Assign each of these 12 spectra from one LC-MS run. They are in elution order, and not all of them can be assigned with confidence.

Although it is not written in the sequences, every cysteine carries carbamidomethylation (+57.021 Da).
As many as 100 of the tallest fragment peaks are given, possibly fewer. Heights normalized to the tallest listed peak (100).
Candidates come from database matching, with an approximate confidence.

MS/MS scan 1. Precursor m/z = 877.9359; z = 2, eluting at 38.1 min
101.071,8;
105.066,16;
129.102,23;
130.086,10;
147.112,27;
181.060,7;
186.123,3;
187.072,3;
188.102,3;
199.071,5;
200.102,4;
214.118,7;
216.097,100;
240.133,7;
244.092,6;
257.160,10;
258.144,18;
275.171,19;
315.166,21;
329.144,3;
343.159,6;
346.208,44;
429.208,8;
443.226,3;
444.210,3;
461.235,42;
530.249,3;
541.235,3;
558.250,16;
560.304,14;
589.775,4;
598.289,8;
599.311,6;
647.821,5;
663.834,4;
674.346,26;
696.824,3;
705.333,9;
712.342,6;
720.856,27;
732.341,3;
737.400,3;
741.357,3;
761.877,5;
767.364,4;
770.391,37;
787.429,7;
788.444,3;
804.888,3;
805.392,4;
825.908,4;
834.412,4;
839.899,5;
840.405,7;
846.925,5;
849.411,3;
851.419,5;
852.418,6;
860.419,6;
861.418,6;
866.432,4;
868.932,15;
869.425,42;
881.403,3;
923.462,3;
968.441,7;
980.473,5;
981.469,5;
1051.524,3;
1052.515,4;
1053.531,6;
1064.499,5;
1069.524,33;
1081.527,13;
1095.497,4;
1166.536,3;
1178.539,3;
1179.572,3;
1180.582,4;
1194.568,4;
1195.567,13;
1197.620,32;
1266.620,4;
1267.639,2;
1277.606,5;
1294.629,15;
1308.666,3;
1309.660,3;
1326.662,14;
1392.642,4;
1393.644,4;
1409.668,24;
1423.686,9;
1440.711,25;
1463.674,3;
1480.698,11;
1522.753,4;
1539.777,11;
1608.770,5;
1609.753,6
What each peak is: y1 +K = 147.112, y2 +Q = 275.171, y3 +A = 346.208, y4 +D = 461.235, y5 +V = 560.304, y6 +N = 674.346, y7 +I = 787.429, y10 +N[Ammonia-loss]GQ = 1069.524, y11 +K = 1197.620, y11^2 = 599.311, y12 +E = 1326.662, y12^2 = 663.834, y13 +N = 1440.711, y13^2 = 720.856, y14 +V = 1539.777, y14^2 = 770.391, y15^2 +Q = 834.412, b2 +SQ = 216.097, b3 +V = 315.166, b4 +N = 429.208, b5 +E = 558.250, b9 = 968.441, b10 +I = 1081.527, b11 +N = 1195.567, b11^2 = 598.289, b12 +V = 1294.629, b12^2 = 647.821, b13 +D = 1409.668, b13^2 = 705.333, b14 +A = 1480.698, b15 +Q = 1608.770, b15^2 = 804.888, y1-H2O = 129.102, y1-NH3 = 130.086, y2-H2O = 257.160, y2-NH3 = 258.144, y4-H2O = 443.226, y4-NH3 = 444.210, y10-H2O = 1051.524, y13-NH3 = 1423.686, y13-NH3^2 = 712.342, y14-NH3 = 1522.753, y14-NH3^2 = 761.877, y15-NH3^2 = 825.908, b2-NH3 = 199.071, b10-NH3 = 1064.499, b11-NH3 = 1178.539, b11-NH3^2 = 589.775, b12-NH3 = 1277.606, b13-NH3 = 1392.642, b13-NH3^2 = 696.824, b14-NH3 = 1463.674, b14-NH3^2 = 732.341, a2 = 188.102, a10 = 1053.531, parent-H2O^2 = 868.932, parent-NH3^2 = 869.425, internal VN-CO = 186.123, internal DA = 187.072, internal AQ = 200.102, internal VN = 214.118, internal NE = 244.092, internal NVD = 329.144, internal VNE = 343.159, Imm-Q = 101.071, b15^2 13C = 805.392, b13-NH3 13C = 1393.644
Match: SQVNEKN[Ammonia-loss]GQINVDAQK
P(correct): 0.45
Runners-up: SQVNEKNGQ[Ammonia-loss]INVDAQK (0.30)

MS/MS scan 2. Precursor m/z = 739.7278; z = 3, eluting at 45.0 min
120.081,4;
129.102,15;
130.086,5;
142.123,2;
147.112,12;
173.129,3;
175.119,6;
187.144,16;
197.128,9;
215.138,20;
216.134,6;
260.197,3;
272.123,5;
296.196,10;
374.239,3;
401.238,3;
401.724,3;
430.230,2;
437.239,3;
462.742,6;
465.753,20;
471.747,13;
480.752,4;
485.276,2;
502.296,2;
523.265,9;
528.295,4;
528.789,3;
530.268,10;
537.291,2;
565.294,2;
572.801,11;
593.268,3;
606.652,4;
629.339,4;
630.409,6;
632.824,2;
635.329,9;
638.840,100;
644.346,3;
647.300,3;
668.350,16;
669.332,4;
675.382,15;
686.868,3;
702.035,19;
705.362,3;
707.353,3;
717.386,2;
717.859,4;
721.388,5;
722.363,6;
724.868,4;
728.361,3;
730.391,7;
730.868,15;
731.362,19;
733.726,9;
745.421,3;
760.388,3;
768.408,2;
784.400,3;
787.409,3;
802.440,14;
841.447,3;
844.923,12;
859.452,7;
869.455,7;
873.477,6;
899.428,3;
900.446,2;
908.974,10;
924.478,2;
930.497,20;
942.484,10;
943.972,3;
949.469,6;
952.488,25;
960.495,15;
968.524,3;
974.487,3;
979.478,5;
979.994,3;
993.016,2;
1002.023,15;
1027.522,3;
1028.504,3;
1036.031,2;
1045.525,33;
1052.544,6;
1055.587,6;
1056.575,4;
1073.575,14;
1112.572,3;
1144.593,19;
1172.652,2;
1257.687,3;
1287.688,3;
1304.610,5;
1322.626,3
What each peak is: y1 +K = 147.112, y2 +I = 260.197, y3 +N = 374.239, y4 +Q = 502.296, y6 +DK = 745.421, y7 +G = 802.440, y7^2 = 401.724, y8 +A = 873.477, y8^2 = 437.239, y9 +G = 930.497, y9^2 = 465.753, y10 +N[Deamidated] = 1045.525, y10^2 = 523.265, y11 +V = 1144.593, y11^2 = 572.801, y12 +I = 1257.687, y12^2 = 629.339, y14^2 +TT = 730.391, y15^2 +N = 787.409, y16^2 +D = 844.923, y17^2 +K = 908.974, y18^2 +S = 952.488, y18^3 = 635.329, y19^2 +V = 1002.023, y19^3 = 668.350, y20^2 +T = 1052.544, y20^3 = 702.035, b2 +IT = 215.138, b4 +VS = 401.238, b8 = 859.452, b8^2 = 430.230, b9 +T = 960.495, b9^2 = 480.752, b10 +I = 1073.575, b10^2 = 537.291, b11 +V = 1172.652, b12 +N[Deamidated] = 1287.688, b12^2 = 644.346, b20^2 = 1036.031, y1-H2O = 129.102, y1-NH3 = 130.086, y4-NH3 = 485.276, y10-H2O = 1027.522, y10-NH3 = 1028.504, y14-H2O^2 = 721.388, y18-NH3^2 = 943.972, y19-H2O^2 = 993.016, b2-H2O = 197.128, b3-H2O = 296.196, b8-H2O = 841.447, b9-H2O = 942.484, b9-H2O^2 = 471.747, b10-H2O^2 = 528.295, b15-NH3^2 = 728.361, a2 = 187.144, parent-H2O^3 = 733.726, internal SK = 216.134, internal VN[Deamidated]G = 272.123
Match: ITVSKDNTTIVN[Deamidated]GAGDKQNIK
P(correct): 0.99
Monoisotopic mass: 2216.1648 Da | Intensity explained: 63%

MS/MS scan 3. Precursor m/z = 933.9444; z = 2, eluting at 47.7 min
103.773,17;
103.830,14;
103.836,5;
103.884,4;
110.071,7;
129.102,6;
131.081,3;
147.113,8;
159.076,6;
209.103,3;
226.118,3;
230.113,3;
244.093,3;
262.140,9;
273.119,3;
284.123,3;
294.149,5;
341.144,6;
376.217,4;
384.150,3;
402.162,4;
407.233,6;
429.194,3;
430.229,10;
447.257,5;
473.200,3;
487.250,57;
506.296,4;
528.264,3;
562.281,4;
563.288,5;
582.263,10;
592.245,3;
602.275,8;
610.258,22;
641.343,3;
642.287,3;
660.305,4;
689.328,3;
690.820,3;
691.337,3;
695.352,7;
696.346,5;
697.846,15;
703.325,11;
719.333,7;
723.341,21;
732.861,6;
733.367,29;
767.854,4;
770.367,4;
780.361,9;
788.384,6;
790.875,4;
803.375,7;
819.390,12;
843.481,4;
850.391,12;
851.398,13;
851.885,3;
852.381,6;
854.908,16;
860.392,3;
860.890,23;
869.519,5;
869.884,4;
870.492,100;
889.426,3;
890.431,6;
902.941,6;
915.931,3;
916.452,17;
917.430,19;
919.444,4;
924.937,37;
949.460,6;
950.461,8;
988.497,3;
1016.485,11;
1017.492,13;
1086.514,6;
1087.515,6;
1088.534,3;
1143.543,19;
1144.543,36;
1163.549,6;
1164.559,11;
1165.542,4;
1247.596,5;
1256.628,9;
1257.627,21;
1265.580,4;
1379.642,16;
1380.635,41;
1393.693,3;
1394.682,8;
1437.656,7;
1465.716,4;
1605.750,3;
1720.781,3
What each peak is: y1 +K = 147.113, y2 +D = 262.140, y4 +PA = 430.229, y5 +G = 487.250, y6 +D = 602.275, y7 +T = 703.325, y8 +F = 850.391, y9 +V = 949.460, y10 +H = 1086.514, y11 +G = 1143.543, y12 +L = 1256.628, y13 +H = 1393.693, y14^2 +A = 732.861, b2 +SA = 159.076, b3 +A = 230.113, b5 +GD = 402.162, b6 +A = 473.200, b7 +H = 610.258, b8 +L = 723.341, b9 +G = 780.361, b10 +H = 917.430, b11 +V = 1016.485, b12 +F = 1163.549, b14 +TD = 1379.642, b18^2 = 860.392, y1-H2O = 129.102, b5-H2O = 384.150, b7-H2O = 592.245, a2 = 131.081, a7 = 582.263, a10 = 889.426, a11 = 988.497, parent-NH3^2 = 924.937, internal GPA = 226.118, internal AGD = 244.093, internal PAD = 284.123, internal DGPA = 341.144, Imm-H = 110.071, y14^2 13C = 733.367, y8 13C = 851.398, b18^2 13C = 860.890, a10 13C = 890.431, y9 13C = 950.461, b11 13C = 1017.492, y10 13C = 1087.515, y11 13C = 1144.543, b12 13C = 1164.559, y12 13C = 1257.627, b14 13C = 1380.635
Match: SAAGDAHLGHVFTDGPADK isolated at M+1
P(correct): 0.99
Monoisotopic mass: 1864.8704 Da | Intensity explained: 60%

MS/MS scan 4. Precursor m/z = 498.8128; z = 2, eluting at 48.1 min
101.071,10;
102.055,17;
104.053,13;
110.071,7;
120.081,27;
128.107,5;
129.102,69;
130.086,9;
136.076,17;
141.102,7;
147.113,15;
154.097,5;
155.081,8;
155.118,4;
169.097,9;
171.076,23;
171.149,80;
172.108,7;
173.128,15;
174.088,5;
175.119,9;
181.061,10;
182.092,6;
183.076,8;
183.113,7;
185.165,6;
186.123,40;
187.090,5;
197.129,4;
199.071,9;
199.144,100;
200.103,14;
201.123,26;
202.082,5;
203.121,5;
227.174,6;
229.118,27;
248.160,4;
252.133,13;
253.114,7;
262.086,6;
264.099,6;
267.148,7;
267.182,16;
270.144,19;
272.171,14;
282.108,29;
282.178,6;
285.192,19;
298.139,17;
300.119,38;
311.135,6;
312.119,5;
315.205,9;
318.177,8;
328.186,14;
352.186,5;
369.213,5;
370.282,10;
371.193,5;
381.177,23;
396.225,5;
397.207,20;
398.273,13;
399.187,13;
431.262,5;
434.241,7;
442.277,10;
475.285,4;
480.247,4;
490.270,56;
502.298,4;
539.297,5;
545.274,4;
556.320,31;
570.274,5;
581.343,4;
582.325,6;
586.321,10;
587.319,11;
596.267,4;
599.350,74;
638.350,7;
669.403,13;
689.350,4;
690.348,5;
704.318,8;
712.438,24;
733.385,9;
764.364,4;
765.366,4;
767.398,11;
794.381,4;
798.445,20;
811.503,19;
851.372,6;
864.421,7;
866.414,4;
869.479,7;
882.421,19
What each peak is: y1 +K = 147.113, y3 +NG = 318.177, y4 +L = 431.262, y5 +A = 502.298, y6 +P = 599.350, y7 +I = 712.438, y8 +V = 811.503, b2 +GK = 186.123, b3 +V = 285.192, b4 +I = 398.273, y1-H2O = 129.102, y1-NH3 = 130.086, y6-NH3 = 582.325, b2-NH3 = 169.097, b3-H2O = 267.182, a4 = 370.282
Match: GKVIPALNGK
P(correct): 0.99
Monoisotopic mass: 995.6128 Da | Intensity explained: 24%

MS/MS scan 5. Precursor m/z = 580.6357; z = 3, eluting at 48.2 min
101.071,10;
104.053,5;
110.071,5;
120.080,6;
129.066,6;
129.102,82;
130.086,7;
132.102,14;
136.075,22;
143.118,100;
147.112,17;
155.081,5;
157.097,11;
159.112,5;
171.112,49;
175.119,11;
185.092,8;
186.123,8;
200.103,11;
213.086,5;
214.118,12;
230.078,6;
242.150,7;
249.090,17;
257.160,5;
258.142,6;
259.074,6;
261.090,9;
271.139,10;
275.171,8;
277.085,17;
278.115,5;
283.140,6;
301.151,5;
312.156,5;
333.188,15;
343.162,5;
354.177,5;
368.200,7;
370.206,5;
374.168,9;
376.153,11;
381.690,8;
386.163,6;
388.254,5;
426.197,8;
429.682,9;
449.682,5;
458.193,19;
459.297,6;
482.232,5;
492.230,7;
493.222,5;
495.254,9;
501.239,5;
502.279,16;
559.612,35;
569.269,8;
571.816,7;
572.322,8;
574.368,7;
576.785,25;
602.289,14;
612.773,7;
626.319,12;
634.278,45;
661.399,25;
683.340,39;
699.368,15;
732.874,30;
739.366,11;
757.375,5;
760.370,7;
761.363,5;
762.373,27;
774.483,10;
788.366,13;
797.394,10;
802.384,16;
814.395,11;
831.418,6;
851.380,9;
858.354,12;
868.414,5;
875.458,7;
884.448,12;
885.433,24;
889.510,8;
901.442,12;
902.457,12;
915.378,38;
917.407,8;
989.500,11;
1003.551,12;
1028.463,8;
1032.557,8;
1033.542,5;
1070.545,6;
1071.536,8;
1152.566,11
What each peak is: y1 +K = 147.112, y2 +Q = 275.171, y3 +I = 388.254, y4 +A = 459.297, y7 +DQE = 831.418, y8 +A = 902.457, y10 +S[Dehydrated]V = 1070.545, b2 +AV = 171.112, b3 +A = 242.150, b5 +GA = 370.206, b9 = 739.366, b13 = 1152.566, y1-H2O = 129.102, y1-NH3 = 130.086, y2-H2O = 257.160, y2-NH3 = 258.142, y6-NH3 = 699.368, y7-NH3 = 814.395, y8-H2O = 884.448, y8-NH3 = 885.433, a2 = 143.118, internal AGA = 200.103, internal AGAA = 271.139, internal ATQ-H2O = 283.140, internal ATQ = 301.151, Imm-Q = 101.071
Match: AVAGAATQS[Dehydrated]VADQEAIQK
P(correct): 0.50
Runners-up: AVAGAAT[Dehydrated]QSVADQEAIQK (0.35)

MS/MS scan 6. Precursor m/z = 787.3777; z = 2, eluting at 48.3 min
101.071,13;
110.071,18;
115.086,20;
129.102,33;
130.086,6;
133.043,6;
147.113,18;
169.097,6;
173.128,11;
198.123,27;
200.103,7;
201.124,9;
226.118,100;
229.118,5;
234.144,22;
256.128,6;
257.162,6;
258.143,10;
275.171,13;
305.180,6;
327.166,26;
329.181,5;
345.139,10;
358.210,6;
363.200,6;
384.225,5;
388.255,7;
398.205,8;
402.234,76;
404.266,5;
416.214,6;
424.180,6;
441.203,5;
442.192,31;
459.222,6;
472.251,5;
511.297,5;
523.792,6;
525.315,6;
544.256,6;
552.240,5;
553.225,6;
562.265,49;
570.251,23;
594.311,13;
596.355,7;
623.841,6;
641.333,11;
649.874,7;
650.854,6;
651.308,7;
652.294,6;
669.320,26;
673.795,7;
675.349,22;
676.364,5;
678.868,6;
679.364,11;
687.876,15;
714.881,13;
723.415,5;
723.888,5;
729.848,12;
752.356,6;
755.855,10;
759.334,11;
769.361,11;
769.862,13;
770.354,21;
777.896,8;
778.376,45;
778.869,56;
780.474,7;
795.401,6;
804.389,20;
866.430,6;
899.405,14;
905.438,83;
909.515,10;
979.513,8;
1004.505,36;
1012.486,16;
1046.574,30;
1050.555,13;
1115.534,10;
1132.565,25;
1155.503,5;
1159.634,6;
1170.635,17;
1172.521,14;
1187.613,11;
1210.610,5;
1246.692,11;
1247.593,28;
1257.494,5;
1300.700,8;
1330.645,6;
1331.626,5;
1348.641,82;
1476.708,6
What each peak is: y1 +K = 147.113, y2 +S = 234.144, y3 +A = 305.180, y4 +P = 402.234, y5 +C = 562.265, y6 +I = 675.349, y7 +E = 804.389, y8 +T = 905.438, y9 +V = 1004.505, y10 +Q = 1132.565, y11 +D = 1247.593, y12 +T = 1348.641, y13 +Q = 1476.708, b2 +PQ = 226.118, b3 +T = 327.166, b4 +D = 442.192, b5 +Q = 570.251, b6 +V = 669.320, b8 +TE = 899.405, b9 +I = 1012.486, b10 +C = 1172.521, y1-H2O = 129.102, y1-NH3 = 130.086, y4-H2O = 384.225, y5-H2O = 544.256, y10-NH3 = 1115.534, y13-H2O^2 = 729.848, b4-H2O = 424.180, b5-H2O = 552.240, b5-NH3 = 553.225, b6-H2O = 651.308, b6-NH3 = 652.294, b7-H2O = 752.356, b10-NH3 = 1155.503, a2 = 198.123, parent-H2O^2 = 778.376, parent-NH3^2 = 778.869, internal PA = 169.097, internal VT-CO = 173.128, internal VT = 201.124, internal PAS = 256.128, internal QVT = 329.181, internal QTD = 345.139, Imm-Q = 101.071, Imm-C(cam) = 133.043
Match: PQTDQVTEICPASK
P(correct): 0.99
Monoisotopic mass: 1572.7454 Da | Intensity explained: 68%

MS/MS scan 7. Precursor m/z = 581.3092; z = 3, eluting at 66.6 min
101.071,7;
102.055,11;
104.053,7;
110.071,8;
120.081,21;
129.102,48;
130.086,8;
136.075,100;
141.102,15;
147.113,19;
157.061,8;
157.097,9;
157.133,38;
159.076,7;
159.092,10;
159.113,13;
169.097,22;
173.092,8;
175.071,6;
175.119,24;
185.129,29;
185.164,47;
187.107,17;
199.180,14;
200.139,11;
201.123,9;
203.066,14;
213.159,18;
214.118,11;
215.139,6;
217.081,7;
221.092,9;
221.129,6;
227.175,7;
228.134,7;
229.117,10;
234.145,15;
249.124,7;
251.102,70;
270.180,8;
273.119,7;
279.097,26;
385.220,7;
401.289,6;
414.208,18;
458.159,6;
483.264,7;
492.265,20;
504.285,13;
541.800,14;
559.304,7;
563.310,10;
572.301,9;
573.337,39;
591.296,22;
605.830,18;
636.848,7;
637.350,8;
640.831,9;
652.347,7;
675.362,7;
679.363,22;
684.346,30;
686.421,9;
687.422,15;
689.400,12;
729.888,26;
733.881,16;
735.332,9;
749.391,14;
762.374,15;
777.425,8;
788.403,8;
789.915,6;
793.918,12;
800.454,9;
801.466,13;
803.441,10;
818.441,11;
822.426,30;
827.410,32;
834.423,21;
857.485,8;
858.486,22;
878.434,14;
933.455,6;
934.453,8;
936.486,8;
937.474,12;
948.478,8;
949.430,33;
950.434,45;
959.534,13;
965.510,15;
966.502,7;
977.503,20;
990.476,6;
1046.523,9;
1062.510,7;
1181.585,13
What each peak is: y1 +K = 147.113, y8 = 803.441, y10 +NE = 1046.523, y12^2 +IL = 636.848, b2 +YG = 221.092, y1-H2O = 129.102, y1-NH3 = 130.086, Imm-E = 102.055, Imm-F = 120.081, Imm-Y = 136.075, y12^2 13C = 637.350
Match: YGTFILNEGASLRGDK isolated at M+1
P(correct): 0.45

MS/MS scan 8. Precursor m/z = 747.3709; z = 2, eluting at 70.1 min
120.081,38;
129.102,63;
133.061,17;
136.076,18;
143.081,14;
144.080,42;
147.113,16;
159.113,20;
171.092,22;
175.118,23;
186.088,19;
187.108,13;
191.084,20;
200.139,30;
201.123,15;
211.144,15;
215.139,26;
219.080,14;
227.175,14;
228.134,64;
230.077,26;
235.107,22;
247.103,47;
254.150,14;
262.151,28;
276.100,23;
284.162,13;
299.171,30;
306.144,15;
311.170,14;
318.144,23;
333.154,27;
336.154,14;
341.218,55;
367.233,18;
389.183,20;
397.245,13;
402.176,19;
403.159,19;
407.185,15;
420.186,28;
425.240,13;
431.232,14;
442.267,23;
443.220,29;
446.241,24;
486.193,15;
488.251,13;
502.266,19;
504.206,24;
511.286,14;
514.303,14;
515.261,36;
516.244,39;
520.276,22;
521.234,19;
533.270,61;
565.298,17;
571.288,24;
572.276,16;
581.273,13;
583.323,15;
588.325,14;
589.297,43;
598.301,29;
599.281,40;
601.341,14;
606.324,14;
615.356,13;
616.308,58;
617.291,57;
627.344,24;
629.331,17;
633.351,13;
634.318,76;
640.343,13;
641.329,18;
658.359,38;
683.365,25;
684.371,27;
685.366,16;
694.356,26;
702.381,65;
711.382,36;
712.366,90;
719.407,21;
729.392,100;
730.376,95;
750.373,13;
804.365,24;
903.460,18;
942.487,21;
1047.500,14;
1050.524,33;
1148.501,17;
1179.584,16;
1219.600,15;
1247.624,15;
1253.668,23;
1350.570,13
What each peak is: y1 +N = 133.061, y2 +N = 247.103, y4 +PV = 443.220, y9^2 = 502.266, b2 +SM = 219.080, b3 +G = 276.100, b4 +I = 389.183, b6 +TV = 589.297, b9 +KGE = 903.460, b10 +F = 1050.524, y2-NH3 = 230.077, y12-NH3^2 = 629.331, y13-H2O^2 = 694.356, b6-H2O = 571.288, a2 = 191.084, Imm-F = 120.081
Match: SMGITVKGEFPVNN isolated at M+1
P(correct): 0.90
Monoisotopic mass: 1491.7392 Da | Intensity explained: 16%

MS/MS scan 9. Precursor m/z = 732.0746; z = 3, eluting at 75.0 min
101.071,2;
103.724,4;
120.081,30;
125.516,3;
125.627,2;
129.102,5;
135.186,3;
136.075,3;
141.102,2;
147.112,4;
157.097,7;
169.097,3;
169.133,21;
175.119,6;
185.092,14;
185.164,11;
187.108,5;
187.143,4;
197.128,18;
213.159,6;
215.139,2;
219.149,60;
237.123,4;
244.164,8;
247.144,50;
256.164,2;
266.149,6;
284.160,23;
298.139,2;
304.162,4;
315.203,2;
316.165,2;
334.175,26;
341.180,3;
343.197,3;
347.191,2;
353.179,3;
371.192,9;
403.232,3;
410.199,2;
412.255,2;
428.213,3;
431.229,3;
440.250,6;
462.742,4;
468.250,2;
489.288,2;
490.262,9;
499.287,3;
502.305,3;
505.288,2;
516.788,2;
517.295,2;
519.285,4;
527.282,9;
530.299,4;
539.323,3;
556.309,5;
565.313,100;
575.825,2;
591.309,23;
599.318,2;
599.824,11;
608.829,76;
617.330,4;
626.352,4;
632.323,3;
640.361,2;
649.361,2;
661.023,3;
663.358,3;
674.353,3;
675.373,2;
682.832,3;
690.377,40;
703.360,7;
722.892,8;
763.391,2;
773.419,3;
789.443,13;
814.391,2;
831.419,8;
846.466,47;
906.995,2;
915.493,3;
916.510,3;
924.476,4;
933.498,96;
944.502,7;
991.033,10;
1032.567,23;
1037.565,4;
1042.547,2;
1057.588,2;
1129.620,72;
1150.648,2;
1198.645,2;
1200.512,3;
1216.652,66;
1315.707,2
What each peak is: y1 +K = 147.112, y3 +AE = 347.191, y5 +AV = 517.295, y6 +D = 632.323, y7 +A = 703.360, y8 +Q = 831.419, y9 +L = 944.502, y10 +I = 1057.588, y17^2 = 906.995, y19^2 +PA = 991.033, y19^3 = 661.023, b2 +IV = 213.159, y1-H2O = 129.102, y5-H2O = 499.287, y8-NH3 = 814.391, y18-H2O^2 = 933.498, a2 = 185.164, Imm-Q = 101.071
Match: IVPAEVAKQEAILQADAVAEK isolated at M+1
P(correct): 0.99
Monoisotopic mass: 2192.2052 Da | Intensity explained: 16%

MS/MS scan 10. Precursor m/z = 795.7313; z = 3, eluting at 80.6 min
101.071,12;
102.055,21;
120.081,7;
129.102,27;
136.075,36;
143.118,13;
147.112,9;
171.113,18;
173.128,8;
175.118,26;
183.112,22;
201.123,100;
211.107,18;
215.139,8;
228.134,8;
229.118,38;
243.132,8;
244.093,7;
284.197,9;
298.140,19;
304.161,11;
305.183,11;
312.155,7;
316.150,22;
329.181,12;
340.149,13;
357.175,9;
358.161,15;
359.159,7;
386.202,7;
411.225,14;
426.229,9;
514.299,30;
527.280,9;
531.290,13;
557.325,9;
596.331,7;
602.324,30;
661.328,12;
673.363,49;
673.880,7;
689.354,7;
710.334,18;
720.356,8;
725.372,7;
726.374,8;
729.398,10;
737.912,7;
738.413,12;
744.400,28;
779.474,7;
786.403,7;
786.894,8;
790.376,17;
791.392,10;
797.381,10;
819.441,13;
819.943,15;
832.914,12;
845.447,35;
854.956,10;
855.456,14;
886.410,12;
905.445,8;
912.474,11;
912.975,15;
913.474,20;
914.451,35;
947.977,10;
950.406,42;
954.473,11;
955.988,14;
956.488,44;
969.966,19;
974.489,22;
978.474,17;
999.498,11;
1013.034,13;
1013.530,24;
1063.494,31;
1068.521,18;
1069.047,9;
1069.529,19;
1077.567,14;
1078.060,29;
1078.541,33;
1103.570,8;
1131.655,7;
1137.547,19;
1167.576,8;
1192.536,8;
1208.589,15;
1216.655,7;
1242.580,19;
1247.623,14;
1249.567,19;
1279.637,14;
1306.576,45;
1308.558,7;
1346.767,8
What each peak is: y1 +R = 175.118, y2 +E = 304.161, y4 +QV = 531.290, y5 +A = 602.324, y6 +A = 673.363, y7 +A = 744.400, y8 +T = 845.447, y9 +E = 974.489, y10 +Y = 1137.547, y11 +A = 1208.589, y12 +A = 1279.637, y16^2 = 832.914, y17^2 +Y = 914.451, y18^2 +Q = 978.474, y20^2 +SL = 1078.541, b2 +DI = 229.118, b3 +S = 316.150, b6 +LQY = 720.356, b7 +A = 791.392, b12 = 1247.623, y3-NH3 = 386.202, y17-H2O^2 = 905.445, y18-NH3^2 = 969.966, y20-H2O^2 = 1069.529, b2-H2O = 211.107, b3-H2O = 298.140, b4-H2O = 411.225, a2 = 201.123, internal QV = 228.134, internal SLQ = 329.181, internal QVE = 357.175, Imm-Q = 101.071, Imm-E = 102.055, Imm-Y = 136.075
Match: DISLQYAADKAAYETAAAQVER isolated at M+1
P(correct): 0.99
Monoisotopic mass: 2383.1656 Da | Intensity explained: 45%

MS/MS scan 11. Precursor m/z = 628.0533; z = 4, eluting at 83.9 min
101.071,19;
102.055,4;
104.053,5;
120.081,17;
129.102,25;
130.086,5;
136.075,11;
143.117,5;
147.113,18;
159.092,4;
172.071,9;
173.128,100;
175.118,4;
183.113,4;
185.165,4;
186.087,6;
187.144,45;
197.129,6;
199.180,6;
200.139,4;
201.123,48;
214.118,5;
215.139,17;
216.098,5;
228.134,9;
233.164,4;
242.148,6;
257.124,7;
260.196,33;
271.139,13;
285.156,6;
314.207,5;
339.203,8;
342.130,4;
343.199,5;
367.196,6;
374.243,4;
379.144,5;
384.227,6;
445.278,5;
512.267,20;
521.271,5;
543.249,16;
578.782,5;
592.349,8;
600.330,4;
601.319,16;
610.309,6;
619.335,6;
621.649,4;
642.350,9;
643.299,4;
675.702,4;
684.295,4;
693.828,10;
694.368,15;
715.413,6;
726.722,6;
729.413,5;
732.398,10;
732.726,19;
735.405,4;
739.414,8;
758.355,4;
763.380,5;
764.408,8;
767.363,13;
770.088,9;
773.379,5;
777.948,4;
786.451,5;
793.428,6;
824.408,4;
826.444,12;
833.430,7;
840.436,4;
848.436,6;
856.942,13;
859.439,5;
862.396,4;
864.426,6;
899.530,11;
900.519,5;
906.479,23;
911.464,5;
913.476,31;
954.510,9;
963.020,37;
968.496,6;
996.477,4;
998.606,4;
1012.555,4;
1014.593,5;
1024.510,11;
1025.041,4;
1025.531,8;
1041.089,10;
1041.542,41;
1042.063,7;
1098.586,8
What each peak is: y1 +K = 147.113, y10^2 = 578.782, y11^2 +E = 643.299, y12^2 +T = 693.828, y13^2 +F = 767.363, b8 = 862.396, y1-H2O = 129.102, y1-NH3 = 130.086, y2-H2O = 200.139, y2-NH3 = 201.123, y13-H2O^2 = 758.355, a1 = 102.055, Imm-Q = 101.071, Imm-F = 120.081, Imm-Y = 136.075
Match: EGYEQIAAIFTETADQEKEHAK isolated at M+1
P(correct): 0.80

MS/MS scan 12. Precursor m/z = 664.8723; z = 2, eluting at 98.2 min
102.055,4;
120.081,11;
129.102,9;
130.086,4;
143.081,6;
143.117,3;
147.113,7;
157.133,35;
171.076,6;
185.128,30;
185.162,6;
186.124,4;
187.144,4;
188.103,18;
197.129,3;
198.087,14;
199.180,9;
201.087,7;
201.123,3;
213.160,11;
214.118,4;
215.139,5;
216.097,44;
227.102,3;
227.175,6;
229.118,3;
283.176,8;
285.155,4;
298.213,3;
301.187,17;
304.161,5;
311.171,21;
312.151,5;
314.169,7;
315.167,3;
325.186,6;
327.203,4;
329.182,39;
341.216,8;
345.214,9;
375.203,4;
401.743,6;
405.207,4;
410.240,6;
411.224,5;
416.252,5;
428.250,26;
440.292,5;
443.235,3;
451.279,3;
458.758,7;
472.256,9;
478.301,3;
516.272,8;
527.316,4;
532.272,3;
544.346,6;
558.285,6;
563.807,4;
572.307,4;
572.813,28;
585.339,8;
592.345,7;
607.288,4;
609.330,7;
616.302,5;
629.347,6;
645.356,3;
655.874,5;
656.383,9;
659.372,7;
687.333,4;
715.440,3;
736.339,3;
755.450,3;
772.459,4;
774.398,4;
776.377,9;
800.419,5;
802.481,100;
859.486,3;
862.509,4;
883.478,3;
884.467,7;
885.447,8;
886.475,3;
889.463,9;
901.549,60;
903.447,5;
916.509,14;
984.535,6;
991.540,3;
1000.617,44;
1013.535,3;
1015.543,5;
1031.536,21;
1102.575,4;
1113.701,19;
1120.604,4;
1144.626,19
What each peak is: y1 +K = 147.113, y3 +PT = 345.214, y4 +A = 416.252, y5 +K = 544.346, y6 +D = 659.372, y7 +I = 772.459, y8 +S = 859.486, y9 +G = 916.509, y9^2 = 458.758, y10 +D = 1031.536, y10^2 = 516.272, y11 +L = 1144.626, y11^2 = 572.813, b2 +AI = 185.128, b3 +L = 298.213, b10 = 984.535, y1-H2O = 129.102, y1-NH3 = 130.086, y3-H2O = 327.203, y5-NH3 = 527.316, y10-H2O = 1013.535, y11-H2O^2 = 563.807, a2 = 157.133, parent-H2O^2 = 655.874, internal DKA = 315.167, internal IDKA = 428.250
Match: AILDGSIDKAPTK
P(correct): 0.99
Monoisotopic mass: 1327.7347 Da | Intensity explained: 28%

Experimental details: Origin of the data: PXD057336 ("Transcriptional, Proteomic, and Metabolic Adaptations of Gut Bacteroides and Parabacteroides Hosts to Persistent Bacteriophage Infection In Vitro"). Digestion was done with trypsin. Measured on Orbitrap Exploris 480 (HCD).